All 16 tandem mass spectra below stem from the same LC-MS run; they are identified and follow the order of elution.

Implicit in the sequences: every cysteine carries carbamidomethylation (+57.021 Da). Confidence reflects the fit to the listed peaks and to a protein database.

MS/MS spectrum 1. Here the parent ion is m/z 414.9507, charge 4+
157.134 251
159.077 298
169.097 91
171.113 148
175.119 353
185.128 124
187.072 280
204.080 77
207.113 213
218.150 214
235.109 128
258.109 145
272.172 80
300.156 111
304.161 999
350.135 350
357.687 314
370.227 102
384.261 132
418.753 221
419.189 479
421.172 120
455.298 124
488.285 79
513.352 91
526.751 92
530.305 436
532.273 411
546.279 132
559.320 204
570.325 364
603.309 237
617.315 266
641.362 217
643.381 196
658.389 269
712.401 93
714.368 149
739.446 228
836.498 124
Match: YADALACADHHTIAK (highly likely, 90%)
Mass error: +0.7 ppm | Bond coverage: 5 of 14 | Organism: Ruegeria pomeroyi
Fragment assignments: 218.15 -> y2; 526.75 -> y9++; 235.11 -> b2; 350.14 -> b3; 421.17 -> b4; 207.11 -> a2

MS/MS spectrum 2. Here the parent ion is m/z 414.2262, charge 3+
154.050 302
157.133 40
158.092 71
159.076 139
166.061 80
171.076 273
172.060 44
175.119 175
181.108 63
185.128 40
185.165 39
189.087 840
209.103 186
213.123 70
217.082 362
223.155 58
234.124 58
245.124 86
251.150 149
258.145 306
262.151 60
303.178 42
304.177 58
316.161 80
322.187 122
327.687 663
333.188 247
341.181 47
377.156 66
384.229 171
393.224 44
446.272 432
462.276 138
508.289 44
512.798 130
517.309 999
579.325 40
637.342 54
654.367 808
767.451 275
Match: SETGVIHAIASR (almost certain, 99%)
Mass error: -0.3 ppm | Bond coverage: 9 of 11 | Organism: Ruegeria pomeroyi
Fragment assignments: 175.12 -> y1; 262.15 -> y2; 333.19 -> y3; 446.27 -> y4; 517.31 -> y5; 654.37 -> y6; 327.69 -> y6++; 767.45 -> y7; 384.23 -> y7++; 462.28 -> y9++; 512.80 -> y10++; 217.08 -> b2; 158.09 -> y1-NH3; 245.12 -> y2-NH3; 316.16 -> y3-NH3; 637.34 -> y6-NH3; 189.09 -> a2; 157.13 -> internal AI-CO; 159.08 -> internal TG; 181.11 -> internal HA-CO; 185.13 -> internal AI; 209.10 -> internal HA; 223.16 -> internal IH-CO; 251.15 -> internal IH; 258.15 -> internal TGV; 322.19 -> internal IHA; 393.22 -> internal HAIA

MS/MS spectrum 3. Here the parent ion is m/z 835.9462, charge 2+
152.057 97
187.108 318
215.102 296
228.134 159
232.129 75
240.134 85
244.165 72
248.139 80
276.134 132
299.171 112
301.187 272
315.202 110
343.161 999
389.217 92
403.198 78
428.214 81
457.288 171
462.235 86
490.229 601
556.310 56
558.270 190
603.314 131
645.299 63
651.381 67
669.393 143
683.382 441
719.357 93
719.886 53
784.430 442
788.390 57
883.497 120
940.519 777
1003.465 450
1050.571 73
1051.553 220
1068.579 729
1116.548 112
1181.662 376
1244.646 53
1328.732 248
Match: DVQFIQGVTPEGRPK (almost certain, 99%)
Mass error: -0.6 ppm | Bond coverage: 10 of 14 | Organism: Ruegeria pomeroyi
Fragment assignments: 244.17 -> y2; 457.29 -> y4; 683.38 -> y6; 784.43 -> y7; 883.50 -> y8; 940.52 -> y9; 1068.58 -> y10; 1181.66 -> y11; 1328.73 -> y12; 215.10 -> b2; 343.16 -> b3; 490.23 -> b4; 603.31 -> b5; 788.39 -> b7; 1050.57 -> y10-H2O; 1051.55 -> y10-NH3; 719.89 -> y13-H2O++; 187.11 -> a2; 462.24 -> a4; 248.14 -> internal QF-CO; 276.13 -> internal QF; 389.22 -> internal QFI
Probable co-eluting peptide: INAEKLPNFSPCPGK (2+, m/z 836.43): 228.13 -> b2; 299.17 -> b3; 301.19 -> y3; 428.21 -> b4; 556.31 -> b5; 558.27 -> y5; 645.30 -> y6; 669.39 -> b6; 1003.47 -> y9; 1116.55 -> y10; 1244.65 -> y11

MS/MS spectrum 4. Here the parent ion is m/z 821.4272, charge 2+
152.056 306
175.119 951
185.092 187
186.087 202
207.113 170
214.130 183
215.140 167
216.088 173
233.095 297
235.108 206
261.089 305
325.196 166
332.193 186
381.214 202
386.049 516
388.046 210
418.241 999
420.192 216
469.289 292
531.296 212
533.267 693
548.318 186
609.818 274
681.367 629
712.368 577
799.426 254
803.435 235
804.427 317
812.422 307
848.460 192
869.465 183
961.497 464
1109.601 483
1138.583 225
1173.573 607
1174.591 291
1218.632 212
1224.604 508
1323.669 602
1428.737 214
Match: GRGVVPDTVLDDATAR (highly likely, 90%)
Mass error: -5.1 ppm | Bond coverage: 6 of 15 | Organism: Ruegeria pomeroyi
Fragment assignments: 175.12 -> y1; 418.24 -> y4; 533.27 -> y5; 961.50 -> y9; 1173.57 -> y11; 1428.74 -> y14; 214.13 -> b2; 469.29 -> b5; 681.37 -> b7; 1109.60 -> b11; 812.42 -> precursor-H2O++

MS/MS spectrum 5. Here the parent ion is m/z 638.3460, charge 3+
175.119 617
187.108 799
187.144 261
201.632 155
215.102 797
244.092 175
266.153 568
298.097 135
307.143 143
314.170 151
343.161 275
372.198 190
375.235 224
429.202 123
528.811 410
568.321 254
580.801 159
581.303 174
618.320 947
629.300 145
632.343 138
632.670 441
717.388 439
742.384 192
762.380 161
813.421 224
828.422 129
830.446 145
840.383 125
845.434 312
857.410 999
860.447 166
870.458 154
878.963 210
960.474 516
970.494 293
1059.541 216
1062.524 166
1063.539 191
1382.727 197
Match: RGSAPVSSDILALDEARR (almost certain, 99%)
Mass error: +1.8 ppm | Bond coverage: 10 of 17 | Organism: Ruegeria pomeroyi
Fragment assignments: 175.12 -> y1; 201.63 -> y3++; 266.15 -> y4++; 830.45 -> y7; 528.81 -> y9++; 878.96 -> y17++; 372.20 -> b4; 568.32 -> b6; 742.38 -> b8; 857.41 -> b9; 970.49 -> b10; 1382.73 -> b14; 629.30 -> y5-NH3; 813.42 -> y7-NH3; 840.38 -> b9-NH3; 632.34 -> precursor-H2O+++; 632.67 -> precursor-NH3+++; 187.11 -> internal VS
Probable co-eluting peptide: DVVDQVGADVTR (2+, m/z 637.32): 215.10 -> b2; 314.17 -> b3; 375.24 -> y3; 618.32 -> y6; 717.39 -> y7; 960.47 -> y9; 1059.54 -> y10

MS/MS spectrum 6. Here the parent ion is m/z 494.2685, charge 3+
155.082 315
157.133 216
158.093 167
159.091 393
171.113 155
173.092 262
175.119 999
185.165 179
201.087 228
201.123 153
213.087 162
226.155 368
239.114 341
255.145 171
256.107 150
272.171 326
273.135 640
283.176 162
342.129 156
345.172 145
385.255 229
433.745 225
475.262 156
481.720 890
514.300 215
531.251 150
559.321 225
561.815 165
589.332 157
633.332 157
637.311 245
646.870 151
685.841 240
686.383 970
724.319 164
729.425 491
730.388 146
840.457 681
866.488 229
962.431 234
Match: LPWLDLQDDLPR (highly likely, 85%)
Mass error: +7.8 ppm | Bond coverage: 4 of 11 | Organism: Ruegeria pomeroyi
Fragment assignments: 175.12 -> y1; 272.17 -> y2; 385.26 -> y3; 866.49 -> b7; 158.09 -> y1-NH3; 255.15 -> y2-NH3; 159.09 -> imm W

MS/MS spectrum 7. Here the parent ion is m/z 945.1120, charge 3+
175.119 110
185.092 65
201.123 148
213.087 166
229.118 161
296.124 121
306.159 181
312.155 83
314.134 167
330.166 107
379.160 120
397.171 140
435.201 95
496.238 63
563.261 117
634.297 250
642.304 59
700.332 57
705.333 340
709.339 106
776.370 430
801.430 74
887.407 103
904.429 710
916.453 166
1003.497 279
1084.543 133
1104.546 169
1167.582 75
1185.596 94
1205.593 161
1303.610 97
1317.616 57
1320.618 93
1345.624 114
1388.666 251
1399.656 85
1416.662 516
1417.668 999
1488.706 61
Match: VETLMARDPATCAPDTTVQAAAQEMR (almost certain, 99%)
Mass error: -2.2 ppm | Bond coverage: 20 of 25 | Organism: Ruegeria pomeroyi
Fragment assignments: 175.12 -> y1; 306.16 -> y2; 435.20 -> y3; 563.26 -> y4; 634.30 -> y5; 705.33 -> y6; 776.37 -> y7; 904.43 -> y8; 1003.50 -> y9; 1104.55 -> y10; 1205.59 -> y11; 1320.62 -> y12; 1417.67 -> y13; 709.34 -> y13++; 1488.71 -> y14; 229.12 -> b2; 330.17 -> b3; 801.43 -> b7; 916.45 -> b8; 1084.54 -> b10; 1185.60 -> b11; 1345.62 -> b12; 1416.66 -> b13; 887.41 -> y8-NH3; 312.16 -> b3-H2O; 1167.58 -> b11-H2O; 201.12 -> a2; 1388.67 -> a13; 185.09 -> internal DP-CO; 213.09 -> internal DP; 296.12 -> internal PDT-H2O; 314.13 -> internal PDT; 642.30 -> internal PDTTVQ

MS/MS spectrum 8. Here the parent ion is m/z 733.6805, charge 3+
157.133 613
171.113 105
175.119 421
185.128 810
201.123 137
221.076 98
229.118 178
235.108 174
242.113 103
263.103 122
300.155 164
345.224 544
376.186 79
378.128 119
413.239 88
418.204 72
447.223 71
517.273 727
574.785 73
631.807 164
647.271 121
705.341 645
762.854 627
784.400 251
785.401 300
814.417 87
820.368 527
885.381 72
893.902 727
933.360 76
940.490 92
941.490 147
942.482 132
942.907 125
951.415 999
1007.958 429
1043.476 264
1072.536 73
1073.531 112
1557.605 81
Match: IAIDFDDFNDTTGTRGDAVR (almost certain, 99%)
Mass error: -2.0 ppm | Bond coverage: 12 of 19 | Organism: Ruegeria pomeroyi
Fragment assignments: 175.12 -> y1; 345.22 -> y3; 517.27 -> y5; 574.79 -> y11++; 631.81 -> y12++; 705.34 -> y13++; 762.85 -> y14++; 820.37 -> y15++; 893.90 -> y16++; 951.42 -> y17++; 1007.96 -> y18++; 1043.48 -> y19++; 185.13 -> b2; 413.24 -> b4; 814.42 -> y8-NH3; 885.38 -> y16-NH3++; 942.91 -> y17-NH3++; 157.13 -> a2; 171.11 -> internal AV; 201.12 -> internal ID-CO; 229.12 -> internal ID; 235.11 -> internal DF-CO; 263.10 -> internal DF; 300.16 -> internal AID; 376.19 -> internal IDF; 378.13 -> internal DFD; 447.22 -> internal AIDF

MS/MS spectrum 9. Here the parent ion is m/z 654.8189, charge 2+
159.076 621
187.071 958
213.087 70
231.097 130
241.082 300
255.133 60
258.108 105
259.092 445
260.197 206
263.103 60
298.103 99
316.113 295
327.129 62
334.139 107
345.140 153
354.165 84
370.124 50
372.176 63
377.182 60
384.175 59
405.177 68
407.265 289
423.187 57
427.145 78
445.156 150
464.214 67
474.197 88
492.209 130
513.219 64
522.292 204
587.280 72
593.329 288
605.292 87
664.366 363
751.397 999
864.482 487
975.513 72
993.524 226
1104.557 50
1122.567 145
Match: GEEELSAADFLK (almost certain, 99%)
Mass error: -1.0 ppm | Bond coverage: 9 of 11 | Organism: Ruegeria pomeroyi
Fragment assignments: 260.20 -> y2; 407.27 -> y3; 522.29 -> y4; 593.33 -> y5; 664.37 -> y6; 751.40 -> y7; 864.48 -> y8; 993.52 -> y9; 1122.57 -> y10; 187.07 -> b2; 316.11 -> b3; 445.16 -> b4; 975.51 -> y9-H2O; 1104.56 -> y10-H2O; 298.10 -> b3-H2O; 427.15 -> b4-H2O; 159.08 -> a2; 231.10 -> internal EE-CO; 241.08 -> internal EE-H2O; 258.11 -> internal AAD; 259.09 -> internal EE; 263.10 -> internal DF; 334.14 -> internal ADF; 345.14 -> internal SAAD; 354.17 -> internal EEL-H2O; 372.18 -> internal EEL; 405.18 -> internal AADF

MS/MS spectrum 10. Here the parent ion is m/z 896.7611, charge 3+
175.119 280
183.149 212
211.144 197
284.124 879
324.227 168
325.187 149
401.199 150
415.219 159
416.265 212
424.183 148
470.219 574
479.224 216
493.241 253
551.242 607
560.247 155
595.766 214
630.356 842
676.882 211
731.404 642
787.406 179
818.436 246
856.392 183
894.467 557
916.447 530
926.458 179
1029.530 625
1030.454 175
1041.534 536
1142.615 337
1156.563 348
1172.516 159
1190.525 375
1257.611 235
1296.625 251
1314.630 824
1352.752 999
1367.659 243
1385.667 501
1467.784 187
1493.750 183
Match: QPVQGYAGCSAAIAGTDFYTPTSGLR (highly likely, 90%)
Mass error: -1.3 ppm | Bond coverage: 11 of 25 | Organism: Ruegeria pomeroyi
Fragment assignments: 175.12 -> y1; 630.36 -> y6; 731.40 -> y7; 894.47 -> y8; 1041.53 -> y9; 1156.56 -> y10; 1257.61 -> y11; 1314.63 -> y12; 1385.67 -> y13; 325.19 -> b3; 1190.53 -> b12; 1296.63 -> y12-H2O; 1367.66 -> y13-H2O; 493.24 -> b5-NH3; 1172.52 -> b12-H2O

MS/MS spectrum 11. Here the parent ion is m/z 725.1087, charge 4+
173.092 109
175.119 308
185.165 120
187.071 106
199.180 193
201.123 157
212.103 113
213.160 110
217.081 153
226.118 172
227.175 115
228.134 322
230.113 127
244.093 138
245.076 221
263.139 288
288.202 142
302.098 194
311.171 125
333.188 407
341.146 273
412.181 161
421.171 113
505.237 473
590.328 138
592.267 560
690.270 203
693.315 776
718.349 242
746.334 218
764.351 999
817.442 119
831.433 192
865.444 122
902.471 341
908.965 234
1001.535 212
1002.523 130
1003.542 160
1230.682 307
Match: AGVATQLSQFKVPQDAYDTIATSGDSAR (highly likely, 90%)
Mass error: -5.0 ppm | Bond coverage: 8 of 27 | Organism: Ruegeria pomeroyi
Fragment assignments: 175.12 -> y1; 333.19 -> y3; 505.24 -> y5; 592.27 -> y6; 693.32 -> y7; 764.35 -> y8; 228.13 -> b3; 1230.68 -> b12; 173.09 -> internal AT; 187.07 -> internal DA; 201.12 -> internal LS; 212.10 -> internal TQ-H2O; 217.08 -> internal DT; 226.12 -> internal PQ; 230.11 -> internal TQ; 244.09 -> internal QD; 341.15 -> internal PQD; 412.18 -> internal PQDA; 690.27 -> internal PQDAYD

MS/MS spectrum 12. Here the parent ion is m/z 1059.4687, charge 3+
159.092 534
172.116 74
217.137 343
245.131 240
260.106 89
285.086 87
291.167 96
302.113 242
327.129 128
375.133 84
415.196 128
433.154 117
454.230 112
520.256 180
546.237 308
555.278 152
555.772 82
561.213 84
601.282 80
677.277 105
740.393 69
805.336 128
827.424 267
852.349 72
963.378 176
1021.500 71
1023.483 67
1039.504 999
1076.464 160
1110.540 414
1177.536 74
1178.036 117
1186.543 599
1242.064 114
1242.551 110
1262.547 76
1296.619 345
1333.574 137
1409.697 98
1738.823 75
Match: MLWDMQPGGDGSYSGGQIWAPDSGKTYGSK (highly likely, 90%)
Mass error: -5.4 ppm | Bond coverage: 15 of 29 | Organism: Ruegeria pomeroyi
Fragment assignments: 291.17 -> y3; 454.23 -> y4; 555.28 -> y5; 740.39 -> y7; 827.42 -> y8; 1039.50 -> y10; 520.26 -> y10++; 1110.54 -> y11; 555.77 -> y11++; 1296.62 -> y12; 1409.70 -> y13; 1738.82 -> y17; 1023.48 -> y20++; 1186.54 -> y24++; 245.13 -> b2; 546.24 -> b4; 677.28 -> b5; 805.34 -> b6; 1021.50 -> y10-H2O; 1177.54 -> y24-H2O++; 1178.04 -> y24-NH3++; 1242.06 -> y25-NH3++; 217.14 -> a2; 260.11 -> internal MQ; 302.11 -> internal WD; 327.13 -> internal PGGD; 375.13 -> internal DMQ; 415.20 -> internal LWD; 433.15 -> internal WDM; 561.21 -> internal WDMQ; 159.09 -> imm W

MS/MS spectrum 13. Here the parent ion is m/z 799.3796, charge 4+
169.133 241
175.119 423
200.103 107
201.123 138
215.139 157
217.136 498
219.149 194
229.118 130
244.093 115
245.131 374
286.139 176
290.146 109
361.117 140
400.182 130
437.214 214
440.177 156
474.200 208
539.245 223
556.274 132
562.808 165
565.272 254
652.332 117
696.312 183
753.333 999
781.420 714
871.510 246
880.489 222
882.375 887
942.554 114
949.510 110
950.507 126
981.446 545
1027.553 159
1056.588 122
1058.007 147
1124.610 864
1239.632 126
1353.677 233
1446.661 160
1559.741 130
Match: VGNEGVITVEENKGLETETDVVEGMQFDR (highly likely, 90%)
Mass error: -6.0 ppm | Bond coverage: 11 of 28 | Organism: Ruegeria pomeroyi
Fragment assignments: 175.12 -> y1; 290.15 -> y2; 437.21 -> y3; 565.27 -> y4; 696.31 -> y5; 753.33 -> y6; 882.38 -> y7; 981.45 -> y8; 400.18 -> b4; 556.27 -> b6; 1058.01 -> b20++; 440.18 -> b5-NH3; 539.25 -> b6-NH3; 652.33 -> b7-NH3; 201.12 -> internal TV; 215.14 -> internal IT; 229.12 -> internal VE; 244.09 -> internal NE; 286.14 -> internal EGV
Probable co-eluting peptide: IMNDPFVGSLTFTR (2+, m/z 799.41): 245.13 -> b2; 474.20 -> b4; 781.42 -> y7; 880.49 -> y8; 1027.55 -> y9; 1124.61 -> y10; 1239.63 -> y11; 1353.68 -> y12

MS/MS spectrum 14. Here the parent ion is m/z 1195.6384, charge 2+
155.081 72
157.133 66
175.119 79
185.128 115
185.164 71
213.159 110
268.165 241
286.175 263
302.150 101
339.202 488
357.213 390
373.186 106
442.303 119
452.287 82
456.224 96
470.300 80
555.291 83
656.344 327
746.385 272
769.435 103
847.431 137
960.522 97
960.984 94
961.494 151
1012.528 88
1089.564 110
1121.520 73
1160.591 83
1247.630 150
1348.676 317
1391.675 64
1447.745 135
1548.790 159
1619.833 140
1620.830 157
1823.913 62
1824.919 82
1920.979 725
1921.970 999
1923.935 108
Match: ALTALPGFATVTSAELTPETLMR (almost certain, 99%)
Mass error: +2.5 ppm | Bond coverage: 16 of 22 | Organism: Ruegeria pomeroyi
Fragment assignments: 175.12 -> y1; 746.39 -> y6; 847.43 -> y7; 960.52 -> y8; 1089.56 -> y9; 1160.59 -> y10; 1247.63 -> y11; 1348.68 -> y12; 1447.75 -> y13; 1548.79 -> y14; 1619.83 -> y15; 1823.91 -> y17; 1920.98 -> y18; 960.98 -> y18++; 185.13 -> b2; 286.18 -> b3; 357.21 -> b4; 470.30 -> b5; 268.17 -> b3-H2O; 339.20 -> b4-H2O; 452.29 -> b5-H2O; 157.13 -> a2; 442.30 -> a5; 155.08 -> internal PG; 302.15 -> internal PGF; 373.19 -> internal PGFA; 961.49 -> y18++ isotope; 1620.83 -> y15 isotope; 1824.92 -> y17 isotope; 1921.97 -> y18 isotope

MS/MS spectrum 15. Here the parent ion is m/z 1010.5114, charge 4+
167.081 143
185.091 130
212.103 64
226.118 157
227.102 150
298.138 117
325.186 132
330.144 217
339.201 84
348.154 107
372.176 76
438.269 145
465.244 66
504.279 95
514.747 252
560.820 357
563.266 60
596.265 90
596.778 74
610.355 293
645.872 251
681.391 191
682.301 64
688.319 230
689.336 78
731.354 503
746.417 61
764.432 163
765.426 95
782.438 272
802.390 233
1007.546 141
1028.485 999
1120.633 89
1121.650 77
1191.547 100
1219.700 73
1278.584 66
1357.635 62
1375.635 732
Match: LPNISASVPQLVAAIEELQNQGYDIPSYPEAPATDAEK (highly likely, 90%)
Mass error: +1.4 ppm | Bond coverage: 13 of 37 | Organism: Ruegeria pomeroyi
Fragment assignments: 563.27 -> y5; 731.35 -> y7; 802.39 -> y8; 1028.49 -> y10; 514.75 -> y10++; 1191.55 -> y11; 1278.58 -> y12; 1375.64 -> y13; 688.32 -> y13++; 325.19 -> b3; 438.27 -> b4; 782.44 -> b8; 1007.55 -> b10; 1120.63 -> b11; 1219.70 -> b12; 764.43 -> b8-H2O; 167.08 -> internal PS-H2O; 185.09 -> internal PS; 212.10 -> internal PN; 226.12 -> internal PQ; 227.10 -> internal PE; 298.14 -> internal PEA; 330.14 -> internal PSY-H2O; 339.20 -> internal PQL; 348.15 -> internal PSY; 372.18 -> internal IEE

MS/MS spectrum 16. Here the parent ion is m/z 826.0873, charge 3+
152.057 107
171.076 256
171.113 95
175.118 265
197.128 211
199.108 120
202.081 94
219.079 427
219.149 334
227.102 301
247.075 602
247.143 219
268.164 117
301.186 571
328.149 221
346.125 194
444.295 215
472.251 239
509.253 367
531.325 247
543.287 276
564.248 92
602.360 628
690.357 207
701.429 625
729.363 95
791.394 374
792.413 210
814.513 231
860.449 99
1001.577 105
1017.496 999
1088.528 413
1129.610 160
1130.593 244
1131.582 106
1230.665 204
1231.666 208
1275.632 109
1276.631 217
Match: DMIGFLSNILNGIAPETFAGNPGK (highly likely, 90%)
Mass error: -2.7 ppm | Bond coverage: 10 of 23 | Organism: Ruegeria pomeroyi
Fragment assignments: 301.19 -> y3; 472.25 -> y5; 543.29 -> y6; 690.36 -> y7; 791.39 -> y8; 1017.50 -> y10; 509.25 -> y10++; 1088.53 -> y11; 247.08 -> b2; 564.25 -> b5; 1275.63 -> b12; 219.08 -> a2; 171.11 -> internal IG; 199.11 -> internal PE-CO; 202.08 -> internal SN; 227.10 -> internal PE; 328.15 -> internal PET
Probable co-eluting peptide: FVEAGKLDGAAAITEDALVASGLVR (3+, m/z 825.12): 175.12 -> y1; 247.14 -> b2; 444.30 -> y4; 531.33 -> y5; 602.36 -> y6; 701.43 -> y7; 814.51 -> y8; 860.45 -> b8; 1230.67 -> y12

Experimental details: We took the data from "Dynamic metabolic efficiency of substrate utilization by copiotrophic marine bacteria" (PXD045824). Organisms in this study: Alteromonas macleodii and Ruegeria pomeroyi DSS-3. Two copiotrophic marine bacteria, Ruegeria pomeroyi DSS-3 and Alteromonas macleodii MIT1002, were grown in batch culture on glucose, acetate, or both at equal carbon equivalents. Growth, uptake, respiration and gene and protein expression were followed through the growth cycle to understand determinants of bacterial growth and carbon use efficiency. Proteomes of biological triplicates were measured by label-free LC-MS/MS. The sample: strain: DSS-3; material: cells; medium: glucose + acetate. Proteins were digested with trypsin. What were the spectra measured on? Orbitrap Fusion.